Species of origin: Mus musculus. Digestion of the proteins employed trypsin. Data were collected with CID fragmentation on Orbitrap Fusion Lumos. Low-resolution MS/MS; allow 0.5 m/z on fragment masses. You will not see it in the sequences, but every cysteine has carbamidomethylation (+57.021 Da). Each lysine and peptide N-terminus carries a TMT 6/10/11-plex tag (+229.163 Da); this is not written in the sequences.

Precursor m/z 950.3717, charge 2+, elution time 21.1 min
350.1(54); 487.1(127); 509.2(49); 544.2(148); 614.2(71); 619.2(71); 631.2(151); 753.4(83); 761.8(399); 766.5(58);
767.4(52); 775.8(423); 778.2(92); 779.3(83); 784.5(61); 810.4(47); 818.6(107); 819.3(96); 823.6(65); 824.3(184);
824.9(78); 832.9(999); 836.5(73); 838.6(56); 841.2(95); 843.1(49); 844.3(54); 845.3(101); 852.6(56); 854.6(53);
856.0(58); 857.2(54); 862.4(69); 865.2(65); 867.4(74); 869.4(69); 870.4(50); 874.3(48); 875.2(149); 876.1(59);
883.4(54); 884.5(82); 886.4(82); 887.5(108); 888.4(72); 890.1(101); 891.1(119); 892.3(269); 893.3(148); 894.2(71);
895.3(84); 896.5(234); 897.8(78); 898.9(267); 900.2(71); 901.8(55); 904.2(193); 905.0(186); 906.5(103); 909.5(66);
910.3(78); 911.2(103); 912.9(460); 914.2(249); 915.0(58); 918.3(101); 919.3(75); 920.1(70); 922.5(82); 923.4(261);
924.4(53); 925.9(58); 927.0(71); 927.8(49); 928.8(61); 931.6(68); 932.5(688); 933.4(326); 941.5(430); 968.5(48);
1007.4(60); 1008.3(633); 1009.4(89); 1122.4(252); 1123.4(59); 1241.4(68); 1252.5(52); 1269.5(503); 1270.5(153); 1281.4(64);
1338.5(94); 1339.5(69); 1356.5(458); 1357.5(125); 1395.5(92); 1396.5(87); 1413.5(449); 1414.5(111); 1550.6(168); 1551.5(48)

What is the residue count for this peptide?
It contains 14 residues.

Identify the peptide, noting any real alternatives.
1. TCQCNDNFSGHNCG (0.99)

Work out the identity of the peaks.
y3 = 350.1 | y4 = 487.1 | y5 = 544.2 | y6-NH3 = 614.2 | b3 = 619.2 | y6 = 631.2 | b11++ = 775.8 | y7 = 778.2 | b12++ = 832.9 | a5 = 865.2 | y8-H2O = 874.3 | y8 = 892.3 | b5 = 893.3 | b5 iso1 = 894.2 | b13++ = 912.9 | p-H2O++ = 941.5 | y9 = 1007.4 | b6 = 1008.3 | b6 iso1 = 1009.4 | b7 = 1122.4 | b7 iso1 = 1123.4 | a8 = 1241.4 | b8 = 1269.5 | b8 iso1 = 1270.5 | y11 = 1281.4 | b9-H2O = 1338.5 | b9 = 1356.5 | b9 iso1 = 1357.5 | b10-H2O = 1395.5 | b10 = 1413.5 | b10 iso1 = 1414.5 | b11 = 1550.6

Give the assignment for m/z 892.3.
m/z: 892.3 | Ion: y8 | Description: the last 8 residues (NFSGHNCG), charge 1+

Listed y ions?
y3, y4, y5, y6, y7, y8, y9 and y11.

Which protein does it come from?
5,6-dihydroxyindole-2-carboxylic acid oxidase (Tyrp1, P07147), residues 98 to 111.

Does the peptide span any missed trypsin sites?
No missed cleavages.